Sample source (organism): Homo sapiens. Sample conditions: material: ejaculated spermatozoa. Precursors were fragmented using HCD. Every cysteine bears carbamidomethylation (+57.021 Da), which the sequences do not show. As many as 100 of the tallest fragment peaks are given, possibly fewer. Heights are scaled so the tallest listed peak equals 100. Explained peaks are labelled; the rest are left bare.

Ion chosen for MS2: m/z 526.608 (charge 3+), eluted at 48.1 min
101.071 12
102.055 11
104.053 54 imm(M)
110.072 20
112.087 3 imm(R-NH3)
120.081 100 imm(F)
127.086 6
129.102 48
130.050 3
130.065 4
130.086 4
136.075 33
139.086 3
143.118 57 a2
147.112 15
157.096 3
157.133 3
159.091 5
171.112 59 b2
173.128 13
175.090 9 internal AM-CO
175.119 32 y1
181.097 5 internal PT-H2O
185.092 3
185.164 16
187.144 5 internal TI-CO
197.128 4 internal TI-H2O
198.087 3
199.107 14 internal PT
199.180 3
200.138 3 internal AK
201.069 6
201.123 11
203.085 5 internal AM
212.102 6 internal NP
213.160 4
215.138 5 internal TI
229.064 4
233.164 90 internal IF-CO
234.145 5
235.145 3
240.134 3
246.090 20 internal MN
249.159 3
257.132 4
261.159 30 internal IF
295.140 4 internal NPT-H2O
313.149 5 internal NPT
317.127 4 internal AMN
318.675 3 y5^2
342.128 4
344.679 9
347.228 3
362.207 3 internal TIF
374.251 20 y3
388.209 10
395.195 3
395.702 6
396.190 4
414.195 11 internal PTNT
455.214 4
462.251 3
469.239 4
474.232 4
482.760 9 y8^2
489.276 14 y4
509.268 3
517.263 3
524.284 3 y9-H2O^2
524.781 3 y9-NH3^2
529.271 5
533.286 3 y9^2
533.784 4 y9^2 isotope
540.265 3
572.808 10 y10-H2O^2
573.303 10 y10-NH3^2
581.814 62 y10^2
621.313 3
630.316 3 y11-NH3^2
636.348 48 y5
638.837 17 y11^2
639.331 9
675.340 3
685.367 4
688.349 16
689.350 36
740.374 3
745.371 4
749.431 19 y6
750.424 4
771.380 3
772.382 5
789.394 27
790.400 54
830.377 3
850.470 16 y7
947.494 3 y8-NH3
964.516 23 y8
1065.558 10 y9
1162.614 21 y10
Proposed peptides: {"VAMNPTNTIFDAKR": "secure"}
Modifications: none; Formula: C68H112N20O21S; Calculated mass: 1576.8032 Da; Intensity explained: 63%; Backbone bonds with an ion: 11 of 13; Source protein: Heat shock-related 70 kDa protein 2 (HSPA2, P54652); Organism: Homo sapiens; Precursor neutral mass: 1576.802 Da; Residues the ladder does not order: V1-A2, A12-K13